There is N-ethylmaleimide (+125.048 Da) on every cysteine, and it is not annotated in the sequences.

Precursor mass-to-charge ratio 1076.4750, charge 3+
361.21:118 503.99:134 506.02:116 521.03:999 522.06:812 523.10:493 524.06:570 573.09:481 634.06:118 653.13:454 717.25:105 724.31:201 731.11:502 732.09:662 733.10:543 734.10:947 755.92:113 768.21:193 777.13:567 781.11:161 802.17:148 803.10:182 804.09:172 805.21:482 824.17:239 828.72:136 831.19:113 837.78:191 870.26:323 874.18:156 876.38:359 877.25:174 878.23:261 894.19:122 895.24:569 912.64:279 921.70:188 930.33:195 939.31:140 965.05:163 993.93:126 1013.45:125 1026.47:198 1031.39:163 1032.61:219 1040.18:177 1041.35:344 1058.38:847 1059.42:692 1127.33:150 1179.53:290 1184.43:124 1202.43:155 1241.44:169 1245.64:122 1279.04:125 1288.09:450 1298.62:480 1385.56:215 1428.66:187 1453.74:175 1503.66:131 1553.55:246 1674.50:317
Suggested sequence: SQRPTWNPYDEEGNPASGGGTSDGNPAYFR (firm)
Modifications: none | Intensity explained: 32% | Backbone bonds with an ion: 15 of 29 | Measured neutral mass: 3226.403 Da | Order not fixed by the main ion series: S1-R3, P4-N7, P8-D10, G13-N14, P15-A16, G24-N25, P26-Y28, F29-R30
Interpreted peaks: 653.13 [y5], 824.17 [y7 +GN], 939.31 [y8 +D], 1026.47 [y9 +S], 1127.33 [y10 +T], 1184.43 [y11 +G], 1241.44 [y12 +G], 1298.62 [y13 +G], 1385.56 [y14 +S], 1553.55 [y16 +PA], 777.13 [y16²⁺], 1179.53 [y23²⁺], 1428.66 [y27²⁺], 870.26 [b7], 1245.64 [b10 +PYD], 1503.66 [b12 +EE], 1674.50 [b14 +GN], 837.78 [b14²⁺], 921.70 [b16²⁺ +PA], 993.93 [b18²⁺ +SG], 1202.43 [b23²⁺], 1288.09 [b25²⁺ +GN], 1453.74 [b28²⁺ +PAY], 768.21 [y16-H2O²⁺], 1013.45 [b19-H2O²⁺], 1279.04 [b25-H2O²⁺]

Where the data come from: Protein cleavage by trypsin. The peptide ions were fragmented by CID; the mass spectrometer was Orbitrap Fusion Lumos. Fragment tolerance: 0.5 m/z.